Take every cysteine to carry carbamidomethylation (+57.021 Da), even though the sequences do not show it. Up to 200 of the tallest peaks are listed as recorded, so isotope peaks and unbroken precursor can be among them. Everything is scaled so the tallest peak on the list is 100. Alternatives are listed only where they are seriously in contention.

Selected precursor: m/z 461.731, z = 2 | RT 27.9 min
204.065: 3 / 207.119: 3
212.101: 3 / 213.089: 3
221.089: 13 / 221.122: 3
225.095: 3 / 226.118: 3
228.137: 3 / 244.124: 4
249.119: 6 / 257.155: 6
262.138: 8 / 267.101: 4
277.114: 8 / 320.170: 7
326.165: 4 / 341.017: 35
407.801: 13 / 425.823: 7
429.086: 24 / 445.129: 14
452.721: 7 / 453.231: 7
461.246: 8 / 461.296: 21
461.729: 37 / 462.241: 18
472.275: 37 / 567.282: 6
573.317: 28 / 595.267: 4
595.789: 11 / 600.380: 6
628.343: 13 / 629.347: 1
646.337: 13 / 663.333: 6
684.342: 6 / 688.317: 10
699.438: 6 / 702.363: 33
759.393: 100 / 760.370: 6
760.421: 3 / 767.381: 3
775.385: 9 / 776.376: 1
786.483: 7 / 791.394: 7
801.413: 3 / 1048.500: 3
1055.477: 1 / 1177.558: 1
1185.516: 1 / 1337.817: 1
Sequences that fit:
#1 YGETPLDK (prob. 0.99)
Chemical formula: C41H63N9O15
Calculated mass: 921.4444 Da
Matched intensity: 46%
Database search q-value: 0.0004
Residues whose order the peaks leave open: P5-L6, D7-K8
Annotated peaks:
- b2+, 221.089
- y2-H2O+, 244.124
- y2+, 262.138
- prec-H2O++, 452.721
- prec++, 461.729
- y4+, 472.275
- y5+, 573.317
- y6-H2O+, 684.342
- y6+, 702.363
- y7+, 759.393

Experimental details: Sample species: Oncorhynchus mykiss. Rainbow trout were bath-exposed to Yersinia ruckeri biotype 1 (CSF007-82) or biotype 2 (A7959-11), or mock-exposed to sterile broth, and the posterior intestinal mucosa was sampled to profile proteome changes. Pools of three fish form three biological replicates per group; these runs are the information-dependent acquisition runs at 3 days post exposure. Digestion protease: trypsin. Acquisition instrument: TripleTOF 5600.